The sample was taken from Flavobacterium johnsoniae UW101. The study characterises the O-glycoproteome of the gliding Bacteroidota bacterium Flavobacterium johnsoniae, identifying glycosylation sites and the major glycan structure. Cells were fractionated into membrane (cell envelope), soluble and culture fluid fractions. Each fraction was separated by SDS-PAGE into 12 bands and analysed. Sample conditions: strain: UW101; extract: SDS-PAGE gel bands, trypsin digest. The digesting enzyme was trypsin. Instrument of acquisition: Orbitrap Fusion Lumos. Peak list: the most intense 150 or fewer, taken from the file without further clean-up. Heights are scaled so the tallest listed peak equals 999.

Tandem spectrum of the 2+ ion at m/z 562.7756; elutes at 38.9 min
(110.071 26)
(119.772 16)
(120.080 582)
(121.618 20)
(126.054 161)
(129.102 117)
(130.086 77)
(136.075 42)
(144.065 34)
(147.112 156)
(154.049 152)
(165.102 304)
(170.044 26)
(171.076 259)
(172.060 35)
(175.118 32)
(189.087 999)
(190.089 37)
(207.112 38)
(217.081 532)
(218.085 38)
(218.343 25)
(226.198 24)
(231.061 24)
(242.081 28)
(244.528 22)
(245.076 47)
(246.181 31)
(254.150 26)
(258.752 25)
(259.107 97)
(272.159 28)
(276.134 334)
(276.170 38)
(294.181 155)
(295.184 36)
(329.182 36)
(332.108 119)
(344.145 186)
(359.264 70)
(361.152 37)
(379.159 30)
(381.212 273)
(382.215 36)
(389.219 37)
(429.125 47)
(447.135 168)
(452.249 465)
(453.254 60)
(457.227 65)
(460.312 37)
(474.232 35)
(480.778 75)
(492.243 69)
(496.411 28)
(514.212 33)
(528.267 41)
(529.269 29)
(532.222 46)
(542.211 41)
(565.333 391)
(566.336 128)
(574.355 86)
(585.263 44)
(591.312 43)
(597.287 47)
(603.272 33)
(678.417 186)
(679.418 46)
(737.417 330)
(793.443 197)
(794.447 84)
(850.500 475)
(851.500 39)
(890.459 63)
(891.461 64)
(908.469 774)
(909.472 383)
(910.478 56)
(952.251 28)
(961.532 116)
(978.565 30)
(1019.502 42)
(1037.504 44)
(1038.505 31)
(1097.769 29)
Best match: SEDDIIASFK
Confidence in the match: confident, 99%
Other candidates: none found
Calculated monoisotopic mass: 1123.5397 Da | Precursor error: -2.7 ppm | Matched intensity: 65% | Backbone bonds with an ion: 9 of 9 | Source protein: Candidate bifunctional family GT51 beta-glycosyltransferase/PBP transpeptidase (Candidate murein polymerase) Glycosyltransferase family 51 (Fjoh_0889, A5FLJ8) | Protein's organism: Flavobacterium johnsoniae
Annotation: immonium F 120.080 | y1-H2O 129.102 | y1-NH3 130.086 | y1 147.112 | a2 189.087 | a2 isotope 190.089 | b2 217.081 | b2 isotope 218.085 | internal DD 231.061 | internal ED 245.076 | internal IAS-H2O 254.150 | internal IAS 272.159 | y2-H2O 276.170 | y2 294.181 | y2 isotope 295.184 | b3 332.108 | internal DDI 344.145 | y3 381.212 | y3 isotope 382.215 | b4-H2O 429.125 | b4 447.135 | y4 452.249 | y4 isotope 453.254 | internal DDII 457.227 | b5-H2O 542.211 | y5 565.333 | y5 isotope 566.336 | y6 678.417 | y6 isotope 679.418 | y7 793.443 | y7 isotope 794.447 | y8-H2O 890.459 | y8-H2O isotope 891.461 | y8 908.469 | y8 isotope 909.472 | y8 2nd isotope 910.478 | y9-H2O 1019.502 | y9 1037.504 | y9 isotope 1038.505
Apparently also in the isolation window: FQIYNTLVK, 2+, precursor 563.32. Ions: y2 246.181 | b2 276.134 | y3 359.264 | b3 389.219 | y4 460.312 | y5 574.355 | y6 737.417 | y7 850.500 | y8 978.565